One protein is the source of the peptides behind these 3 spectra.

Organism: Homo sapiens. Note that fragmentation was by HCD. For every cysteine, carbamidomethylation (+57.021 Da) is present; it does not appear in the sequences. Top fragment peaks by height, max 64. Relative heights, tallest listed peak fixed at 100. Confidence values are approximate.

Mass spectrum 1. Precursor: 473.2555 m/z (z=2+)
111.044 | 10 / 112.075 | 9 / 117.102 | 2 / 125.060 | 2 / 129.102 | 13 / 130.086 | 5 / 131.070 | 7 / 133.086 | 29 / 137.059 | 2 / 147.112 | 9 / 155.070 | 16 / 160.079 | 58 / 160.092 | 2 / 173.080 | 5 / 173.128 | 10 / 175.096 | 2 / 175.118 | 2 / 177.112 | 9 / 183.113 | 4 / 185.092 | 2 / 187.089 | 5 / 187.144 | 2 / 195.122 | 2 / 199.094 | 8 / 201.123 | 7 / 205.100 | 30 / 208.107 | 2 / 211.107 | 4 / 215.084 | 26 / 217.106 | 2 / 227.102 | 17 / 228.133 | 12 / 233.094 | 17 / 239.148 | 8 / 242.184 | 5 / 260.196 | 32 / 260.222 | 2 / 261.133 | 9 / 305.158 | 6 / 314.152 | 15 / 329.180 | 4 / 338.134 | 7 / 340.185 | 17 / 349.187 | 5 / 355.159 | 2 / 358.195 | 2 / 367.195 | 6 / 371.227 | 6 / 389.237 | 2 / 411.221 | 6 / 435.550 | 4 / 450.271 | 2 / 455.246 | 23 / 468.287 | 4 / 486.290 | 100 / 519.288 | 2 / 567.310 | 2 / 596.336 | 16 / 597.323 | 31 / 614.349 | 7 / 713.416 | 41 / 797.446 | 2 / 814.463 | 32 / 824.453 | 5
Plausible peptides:
1. MTVQPELK	99%
Peak labels: y1-H2O (129.102); y1-NH3 (130.086); y1 (147.112); internal-TV-CO (173.128); internal-TV-H2O (183.113); internal-TV (201.123); a2 (205.100); b2-H2O (215.084); internal-PE (227.102); internal-VQ (228.133); b2 (233.094); y2-H2O (242.184); y2 (260.196); b3-H2O (314.152); internal-TVQ (329.180); internal-PEL (340.185); internal-QPE (355.159); y3-H2O (371.227); y3 (389.237); y4 (486.290); y5-H2O (596.336); y5-NH3 (597.323); y5 (614.349); y6 (713.416); y7 (814.463)

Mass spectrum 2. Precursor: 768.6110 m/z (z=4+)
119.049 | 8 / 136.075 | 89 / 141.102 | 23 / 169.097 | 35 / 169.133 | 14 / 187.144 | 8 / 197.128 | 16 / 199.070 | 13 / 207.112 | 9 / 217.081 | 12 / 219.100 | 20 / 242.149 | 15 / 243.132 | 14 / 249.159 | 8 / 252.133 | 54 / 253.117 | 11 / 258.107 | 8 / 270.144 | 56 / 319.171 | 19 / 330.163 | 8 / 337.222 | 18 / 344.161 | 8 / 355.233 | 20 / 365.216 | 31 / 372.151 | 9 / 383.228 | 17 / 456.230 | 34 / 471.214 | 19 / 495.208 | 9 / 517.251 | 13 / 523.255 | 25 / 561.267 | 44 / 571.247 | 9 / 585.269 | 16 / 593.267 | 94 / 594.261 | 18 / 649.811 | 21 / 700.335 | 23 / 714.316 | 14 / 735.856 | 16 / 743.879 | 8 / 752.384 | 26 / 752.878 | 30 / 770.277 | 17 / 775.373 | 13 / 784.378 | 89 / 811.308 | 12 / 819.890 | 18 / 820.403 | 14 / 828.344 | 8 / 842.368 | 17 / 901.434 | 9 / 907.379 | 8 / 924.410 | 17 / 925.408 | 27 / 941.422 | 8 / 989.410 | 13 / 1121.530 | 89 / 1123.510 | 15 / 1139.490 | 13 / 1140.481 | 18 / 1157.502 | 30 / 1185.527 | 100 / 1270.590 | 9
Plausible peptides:
1. GALENNDNISEIYAPATLPVM[+15.9949]QEEHGSR	99%
Peak labels: immonium Y (136.075); internal-AP-CO (141.102); internal-AP (169.097); internal-PV-CO (169.133); internal-PV (197.128); internal-SE-H2O (199.070); internal-SE (217.081); b3 (242.149); internal-LE (243.132); internal-PAT-H2O (252.133); internal-QE (258.107); internal-PAT (270.144); y3 (319.171); internal-ISE (330.163); internal-PVM[+15.9949] (344.161); internal-PATL (383.228); y4 (456.230); internal-LENN (471.214); y8^2 (495.208); y14^3 (523.255); y10-CH4SO^2 (561.267); y5 (585.269); y10^2 (593.267); y11^2 (649.811); y12^2 (700.335); y13^2 (735.856); y14-CH4SO^2 (752.384); y14-H2O^2 (775.373); y14^2 (784.378); b8-NH3 (811.308); y15^2 (819.890); b8 (828.344); y7 (842.368); y16^2 (901.434); b9-NH3 (924.410); y8-CH4SO (925.408); b9 (941.422); y8 (989.410); y10-CH4SO (1121.530); b11-H2O (1139.490); b11-NH3 (1140.481); b11 (1157.502); y10 (1185.527); b12 (1270.590)

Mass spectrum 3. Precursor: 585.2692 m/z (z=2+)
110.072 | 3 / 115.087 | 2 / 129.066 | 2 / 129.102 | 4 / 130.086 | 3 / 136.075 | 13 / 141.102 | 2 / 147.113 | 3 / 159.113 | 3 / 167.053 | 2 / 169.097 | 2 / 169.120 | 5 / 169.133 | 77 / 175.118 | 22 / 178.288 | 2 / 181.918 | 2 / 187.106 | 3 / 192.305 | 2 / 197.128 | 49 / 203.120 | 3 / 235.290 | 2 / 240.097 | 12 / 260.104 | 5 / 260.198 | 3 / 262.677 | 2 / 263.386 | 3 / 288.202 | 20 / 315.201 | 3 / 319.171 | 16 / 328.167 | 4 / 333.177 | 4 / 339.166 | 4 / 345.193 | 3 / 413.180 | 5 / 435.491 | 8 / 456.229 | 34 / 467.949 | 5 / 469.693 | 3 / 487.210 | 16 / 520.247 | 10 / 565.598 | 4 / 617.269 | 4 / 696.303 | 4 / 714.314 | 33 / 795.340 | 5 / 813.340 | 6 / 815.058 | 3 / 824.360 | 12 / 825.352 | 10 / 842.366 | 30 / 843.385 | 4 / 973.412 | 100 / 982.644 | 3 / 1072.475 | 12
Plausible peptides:
1. PVMQEEHGSR	99%
Peak labels: immonium H (110.072); a2 (169.133); y1 (175.118); b2 (197.128); internal-MQ (260.104); y3 (319.171); b3 (328.167); y7-NH3^2 (413.180); b4 (456.229); y8^2 (487.210); b6-H2O (696.303); b6 (714.314); y7-H2O (824.360); y7-NH3 (825.352); y7 (842.366); y8 (973.412); y9 (1072.475)

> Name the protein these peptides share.
NIPA-like protein 3 (NIPAL3, Q6P499).

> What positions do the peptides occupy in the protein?
MTVQPELK (350-357), GALENNDNISEIYAPATLPVMQEEHGSR (363-390), PVMQEEHGSR (381-390).

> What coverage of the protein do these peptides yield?
Of the 406 residues in the protein, the peptides cover 36, or 9%.